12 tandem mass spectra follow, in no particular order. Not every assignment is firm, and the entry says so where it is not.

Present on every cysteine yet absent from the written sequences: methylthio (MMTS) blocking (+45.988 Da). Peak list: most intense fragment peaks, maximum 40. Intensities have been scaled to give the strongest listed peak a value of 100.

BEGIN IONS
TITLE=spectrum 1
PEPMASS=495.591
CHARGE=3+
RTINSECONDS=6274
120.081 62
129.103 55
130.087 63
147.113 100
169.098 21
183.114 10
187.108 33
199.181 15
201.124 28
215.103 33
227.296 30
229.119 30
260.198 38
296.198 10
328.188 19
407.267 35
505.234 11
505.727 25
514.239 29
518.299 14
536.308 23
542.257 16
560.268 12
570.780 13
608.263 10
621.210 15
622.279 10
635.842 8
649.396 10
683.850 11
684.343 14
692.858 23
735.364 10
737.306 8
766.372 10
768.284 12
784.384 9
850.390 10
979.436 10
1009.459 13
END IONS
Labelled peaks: y1 +K 147.11 | y2 +L 260.20 | y3 +F 407.27 | y4 +E 536.31 | y5 +I 649.40 | y10(2+) 635.84 | b2 +VD 215.10 | b3 +L 328.19 | y1-H2O 129.10 | y1-NH3 130.09 | y4-H2O 518.30 | y6-H2O 784.38 | y8-NH3(2+) 514.24 | y9-NH3(2+) 570.78 | y11-H2O(2+) 684.34 | a2 187.11 | internal DL-CO 201.12 | internal DL 229.12 | imm(F) 120.08
Candidate peptides:
  VDLLNQEIEFLK, carrying an aluminium ion in place of three protons (+23.958 Da) at an undetermined site - 0.90

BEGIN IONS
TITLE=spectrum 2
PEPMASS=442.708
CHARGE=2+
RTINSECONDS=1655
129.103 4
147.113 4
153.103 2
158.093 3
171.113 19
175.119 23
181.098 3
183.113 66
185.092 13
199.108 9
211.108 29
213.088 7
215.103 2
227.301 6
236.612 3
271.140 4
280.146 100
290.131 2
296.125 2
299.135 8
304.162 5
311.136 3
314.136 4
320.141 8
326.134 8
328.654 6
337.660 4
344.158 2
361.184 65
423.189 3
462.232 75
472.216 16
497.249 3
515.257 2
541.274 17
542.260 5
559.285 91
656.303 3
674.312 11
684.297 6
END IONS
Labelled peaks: y1 +R 175.12 | y2 +E 304.16 | y3 +G 361.18 | y4 +T 462.23 | y5 +P 559.29 | y5(2+) 280.15 | y6 +D 674.31 | y6(2+) 337.66 | b2 +[Glu->pyro-Glu]-EV 211.11 | b3 +D 326.13 | b4 +P 423.19 | y1-NH3 158.09 | y3-NH3 344.16 | y5-H2O 541.27 | y5-NH3 542.26 | y5-H2O(2+) 271.14 | y6-H2O 656.30 | y6-H2O(2+) 328.65 | a2 183.11 | internal PT-CO 171.11 | internal PT-H2O 181.10 | internal DP-CO 185.09 | internal PT 199.11 | internal DP 213.09 | internal VD 215.10 | internal DPT-H2O 296.13 | internal DPT 314.14
Candidate peptides:
  [Glu->pyro-Glu]-EVDPTGER - 0.75
  none of these - 0.25

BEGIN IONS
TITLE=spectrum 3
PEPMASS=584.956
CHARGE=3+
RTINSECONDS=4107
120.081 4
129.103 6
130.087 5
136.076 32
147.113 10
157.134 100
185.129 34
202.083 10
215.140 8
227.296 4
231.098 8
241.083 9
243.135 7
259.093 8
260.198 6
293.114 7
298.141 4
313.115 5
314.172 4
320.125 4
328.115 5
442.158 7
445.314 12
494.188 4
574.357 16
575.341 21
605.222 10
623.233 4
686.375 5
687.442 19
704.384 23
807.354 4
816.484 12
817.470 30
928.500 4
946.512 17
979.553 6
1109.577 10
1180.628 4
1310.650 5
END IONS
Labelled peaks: y1 +K 147.11 | b6 704.38 | b7 +L 817.47 | b8 +E 946.51 | b9 +Y 1109.58 | y1-H2O 129.10 | y1-NH3 130.09 | b6-H2O 686.38 | b8-H2O 928.50 | imm(Y) 136.08
Candidate peptides:
  KT[Phospho]PLALLEYNPGNDK - 0.60
  none of these - 0.40

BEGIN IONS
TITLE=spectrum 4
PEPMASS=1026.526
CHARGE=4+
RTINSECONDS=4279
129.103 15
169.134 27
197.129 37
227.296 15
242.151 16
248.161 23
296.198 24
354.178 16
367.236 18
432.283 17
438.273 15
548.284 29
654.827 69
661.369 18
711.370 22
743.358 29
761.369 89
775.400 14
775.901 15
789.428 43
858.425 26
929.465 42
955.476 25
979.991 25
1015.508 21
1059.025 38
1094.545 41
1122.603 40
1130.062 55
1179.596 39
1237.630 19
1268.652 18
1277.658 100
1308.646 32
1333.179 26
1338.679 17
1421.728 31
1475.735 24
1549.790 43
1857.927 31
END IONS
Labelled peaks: nothing assigned
Candidate peptides: unassigned

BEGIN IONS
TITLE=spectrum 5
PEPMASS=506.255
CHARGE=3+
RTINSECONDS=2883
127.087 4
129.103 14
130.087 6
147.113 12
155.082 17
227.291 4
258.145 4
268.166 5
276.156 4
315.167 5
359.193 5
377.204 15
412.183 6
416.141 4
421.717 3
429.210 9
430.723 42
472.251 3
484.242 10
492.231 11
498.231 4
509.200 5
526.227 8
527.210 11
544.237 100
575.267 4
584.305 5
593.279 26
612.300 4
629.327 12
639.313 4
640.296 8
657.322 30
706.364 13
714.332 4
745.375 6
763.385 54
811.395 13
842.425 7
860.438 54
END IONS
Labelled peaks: y1 +K 147.11 | y2 +E 276.16 | y3 +T 377.20 | y4 +D 492.23 | y5 +T 593.28 | y6 +L 706.36 | y7 +G 763.39 | y8 +P 860.44 | y8(2+) 430.72 | b3 +KGE 315.17 | b4 +N 429.21 | b5 +D 544.24 | b6 +L 657.32 | b8 +PG 811.40 | y1-H2O 129.10 | y1-NH3 130.09 | y2-H2O 258.15 | y3-H2O 359.19 | y5-H2O 575.27 | y7-H2O 745.38 | y8-H2O 842.43 | y8-H2O(2+) 421.72 | b4-NH3 412.18 | b5-H2O 526.23 | b5-NH3 527.21 | b6-H2O 639.31 | b6-NH3 640.30 | b12-H2O(2+) 612.30 | a6 629.33 | internal PG-CO 127.09 | internal PG 155.08 | internal LPG 268.17 | internal GEND 416.14 | internal PGLTD 484.24
Candidate peptides:
  KGENDLPGLTDTEK - 0.99

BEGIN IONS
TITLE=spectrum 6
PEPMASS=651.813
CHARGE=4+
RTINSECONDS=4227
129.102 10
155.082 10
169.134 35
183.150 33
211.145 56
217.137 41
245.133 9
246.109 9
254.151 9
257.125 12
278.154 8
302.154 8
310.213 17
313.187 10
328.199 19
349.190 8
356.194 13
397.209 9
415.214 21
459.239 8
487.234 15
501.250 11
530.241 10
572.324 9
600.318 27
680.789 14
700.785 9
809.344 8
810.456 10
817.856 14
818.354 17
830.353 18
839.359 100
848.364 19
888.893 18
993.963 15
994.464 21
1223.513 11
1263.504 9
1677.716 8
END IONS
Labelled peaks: y2 +MK 278.15 | y3 +H 415.21 | y4 +D 530.24 | y14(2+) 848.36 | b2 +IM 245.13 | b3 +G 302.15 | b6 +AAG 501.25 | b7 +V 600.32 | b9 +PL 810.46 | y1-H2O 129.10 | y14-H2O 1677.72 | y14-H2O(2+) 839.36 | y15-H2O(2+) 888.89 | y17-H2O(2+) 993.96 | y17-NH3(2+) 994.46 | a2 217.14 | a7 572.32 | internal PL-CO 183.15 | internal PL 211.15 | internal GVP 254.15 | internal GAAG 257.13 | internal VPL 310.21
Candidate peptides:
  IMGAAGVPLVP[Oxidation]GYHGH[Oxidation]EQDIDHMK - 0.15
  IMGAAGVPLVP[Oxidation]GYH[Oxidation]GHEQDIDHMK - 0.15
  IMGAAGVPLVPGYH[Oxidation]GH[Oxidation]EQDIDHMK - 0.05
  none of these - 0.65
Localization is not certain.

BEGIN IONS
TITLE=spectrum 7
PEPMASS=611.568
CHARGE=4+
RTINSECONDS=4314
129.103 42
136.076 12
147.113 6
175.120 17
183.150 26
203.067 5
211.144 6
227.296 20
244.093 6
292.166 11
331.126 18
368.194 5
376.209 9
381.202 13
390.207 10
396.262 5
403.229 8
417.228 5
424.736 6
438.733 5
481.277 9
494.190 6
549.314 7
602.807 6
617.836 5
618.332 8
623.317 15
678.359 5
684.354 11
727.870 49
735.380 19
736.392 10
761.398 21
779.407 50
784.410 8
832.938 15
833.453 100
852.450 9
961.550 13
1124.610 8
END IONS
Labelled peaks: y1 +R 175.12 | y3 +LD 403.23 | y5 +GY 623.32 | y7 +PL 833.45 | y7(2+) 417.23 | y8 +K 961.55 | y8(2+) 481.28 | y9 +Y 1124.61 | y11(2+) +DQ 684.35 | y12(2+) +S 727.87 | y13(2+) +I 784.41 | y14(2+) +P 832.94 | b4 396.26 | b5 +H[Oxidation] 549.31 | b6 +E 678.36 | b7 +T 779.41 | b7(2+) 390.21 | b8(2+) +P 438.73 | y10-H2O(2+) 617.84 | y10-NH3(2+) 618.33 | b7-H2O 761.40 | b7-H2O(2+) 381.20 | internal PL-CO 183.15 | internal SD 203.07 | internal PL 211.14 | internal DQ 244.09 | internal YK 292.17 | internal SDQ 331.13 | internal SDQY 494.19 | imm(Y) 136.08
Candidate peptides:
  KGPLH[Oxidation]ETPISDQYKPLGYLDR - 0.70
  none of these - 0.30

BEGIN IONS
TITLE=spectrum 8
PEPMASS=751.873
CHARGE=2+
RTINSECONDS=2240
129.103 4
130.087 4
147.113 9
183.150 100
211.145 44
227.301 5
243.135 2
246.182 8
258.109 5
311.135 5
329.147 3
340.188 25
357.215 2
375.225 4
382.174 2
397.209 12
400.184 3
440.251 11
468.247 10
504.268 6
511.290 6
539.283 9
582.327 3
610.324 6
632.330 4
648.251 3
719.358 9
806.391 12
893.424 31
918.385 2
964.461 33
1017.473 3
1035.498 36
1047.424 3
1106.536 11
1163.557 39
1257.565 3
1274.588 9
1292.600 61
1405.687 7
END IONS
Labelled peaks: y1 +K 147.11 | y2 +V 246.18 | y3 +E 375.23 | y4 +E 504.27 | y5 +Q 632.33 | y6 +S 719.36 | y7 +S 806.39 | y8 +S 893.42 | y9 +A 964.46 | y10 +A 1035.50 | y11 +A 1106.54 | y12 +G 1163.56 | y13 +E 1292.60 | y14 +I 1405.69 | b2 +PI 211.15 | b3 +E 340.19 | b4 +G 397.21 | b5 +A 468.25 | b6 +A 539.28 | b7 +A 610.32 | b13 1257.57 | y1-H2O 129.10 | y1-NH3 130.09 | y3-H2O 357.22 | y13-H2O 1274.59 | a2 183.15 | a5 440.25 | a6 511.29 | a7 582.33 | internal IE 243.14 | internal QE 258.11 | internal EGAA 329.15
Candidate peptides:
  PIEGAAASSSQEEVK - 0.99

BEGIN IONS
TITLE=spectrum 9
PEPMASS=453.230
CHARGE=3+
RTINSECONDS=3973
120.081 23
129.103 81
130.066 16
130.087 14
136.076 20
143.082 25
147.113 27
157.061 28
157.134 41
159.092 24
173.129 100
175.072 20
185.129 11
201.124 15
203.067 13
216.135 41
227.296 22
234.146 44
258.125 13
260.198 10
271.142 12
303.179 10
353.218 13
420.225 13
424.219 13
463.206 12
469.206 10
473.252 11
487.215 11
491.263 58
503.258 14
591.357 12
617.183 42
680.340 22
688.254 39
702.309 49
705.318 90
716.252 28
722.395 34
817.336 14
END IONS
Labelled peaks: nothing assigned
Candidate peptides: unknown

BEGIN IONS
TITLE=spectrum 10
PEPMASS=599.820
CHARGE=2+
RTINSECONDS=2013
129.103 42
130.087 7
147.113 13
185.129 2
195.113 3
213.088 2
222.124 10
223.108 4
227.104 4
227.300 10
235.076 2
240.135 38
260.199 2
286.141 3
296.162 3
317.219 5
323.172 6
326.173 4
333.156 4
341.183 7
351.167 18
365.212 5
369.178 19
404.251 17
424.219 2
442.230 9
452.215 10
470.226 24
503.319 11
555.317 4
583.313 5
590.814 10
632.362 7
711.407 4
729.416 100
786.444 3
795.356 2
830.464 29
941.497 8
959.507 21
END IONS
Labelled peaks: y1 +K 147.11 | y2 +L 260.20 | y3 +G 317.22 | y4 +S 404.25 | y5 +V 503.32 | y6 +E 632.36 | y7 +P 729.42 | y7(2+) 365.21 | y8 +T 830.46 | y9 +E 959.51 | b2 +[Glu->pyro-Glu]-EK 240.14 | b3 +E 369.18 | b4 +T 470.23 | y1-H2O 129.10 | y1-NH3 130.09 | y7-H2O 711.41 | y9-H2O 941.50 | b2-H2O 222.12 | b2-NH3 223.11 | b3-H2O 351.17 | b4-H2O 452.22 | a3 341.18 | a4 442.23 | prec-H2O(2+) 590.81 | internal PE 227.10 | internal PEV 326.17 | internal PEVSGL 583.31
Candidate peptides:
  [Glu->pyro-Glu]-EKETPEVSGLK - 0.75
  none of these - 0.25

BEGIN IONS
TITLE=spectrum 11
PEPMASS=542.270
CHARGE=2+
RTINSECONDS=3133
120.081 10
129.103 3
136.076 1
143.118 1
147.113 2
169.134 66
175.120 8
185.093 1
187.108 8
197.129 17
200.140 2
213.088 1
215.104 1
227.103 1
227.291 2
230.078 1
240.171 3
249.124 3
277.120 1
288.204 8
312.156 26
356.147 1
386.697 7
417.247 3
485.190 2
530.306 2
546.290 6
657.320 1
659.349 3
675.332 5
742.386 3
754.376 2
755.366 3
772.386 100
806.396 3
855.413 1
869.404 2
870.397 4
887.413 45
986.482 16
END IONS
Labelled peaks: y1 +R 175.12 | y2 +L 288.20 | y3 +E 417.25 | y4 +E 546.29 | y5 +E 675.33 | y6 +P 772.39 | y6(2+) 386.70 | y7 +D 887.41 | y8 +V 986.48 | b2 +PV 197.13 | b3 +D 312.16 | y5-H2O 657.32 | y6-H2O 754.38 | y6-NH3 755.37 | y7-H2O 869.40 | a2 169.13 | internal DP-CO 185.09 | internal VD-CO 187.11 | internal DP 213.09 | internal VD 215.10 | internal PE 227.10 | internal PEE 356.15 | internal PEEE 485.19
Candidate peptides:
  PVDPEEELR - 0.99

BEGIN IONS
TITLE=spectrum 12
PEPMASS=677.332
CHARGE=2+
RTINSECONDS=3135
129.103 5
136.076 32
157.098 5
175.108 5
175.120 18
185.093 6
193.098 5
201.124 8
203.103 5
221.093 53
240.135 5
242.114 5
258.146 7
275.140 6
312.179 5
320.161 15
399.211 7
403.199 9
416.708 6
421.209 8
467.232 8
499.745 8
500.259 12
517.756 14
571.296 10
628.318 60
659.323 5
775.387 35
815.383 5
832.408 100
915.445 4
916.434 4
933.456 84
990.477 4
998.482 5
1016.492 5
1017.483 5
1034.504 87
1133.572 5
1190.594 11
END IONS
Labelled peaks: y1 +R 175.12 | y2 +H 312.18 | y3 +S 399.21 | y4 +T 500.26 | y5 +A 571.30 | y6 +G 628.32 | y7 +F 775.39 | y8 +G 832.41 | y8(2+) 416.71 | y9 +T 933.46 | y9(2+) 467.23 | y10 +T 1034.50 | y10(2+) 517.76 | y11 +V 1133.57 | y12 +G 1190.59 | b2 +YG 221.09 | b3 +V 320.16 | b4 +T 421.21 | y8-NH3 815.38 | y9-H2O 915.45 | y9-NH3 916.43 | y10-H2O 1016.49 | y10-NH3 1017.48 | b4-H2O 403.20 | a2 193.10 | internal GV-CO 129.10 | internal GV 157.10 | internal TT-CO 175.11 | internal TT-H2O 185.09 | internal VT 201.12 | internal TT 203.10 | internal GVT-H2O 240.14 | internal GVT 258.15 | imm(Y) 136.08
Candidate peptides:
  YGVTTGFGATSHR - 0.99

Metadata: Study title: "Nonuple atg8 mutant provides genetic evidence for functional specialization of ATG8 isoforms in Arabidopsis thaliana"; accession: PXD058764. The origin of the sample is Arabidopsis thaliana. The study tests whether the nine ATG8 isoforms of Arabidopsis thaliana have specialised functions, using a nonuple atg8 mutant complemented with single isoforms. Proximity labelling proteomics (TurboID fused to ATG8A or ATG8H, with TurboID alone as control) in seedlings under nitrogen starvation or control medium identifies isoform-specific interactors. Recorded for this sample: strain: Col-0; material: seedlings, 7-day-old; extract: streptavidin pull-down of biotinylated proteins, on-bead trypsin digest. The digest was prepared with trypsin. Spectra from Orbitrap Exploris 480, fragmentation method HCD.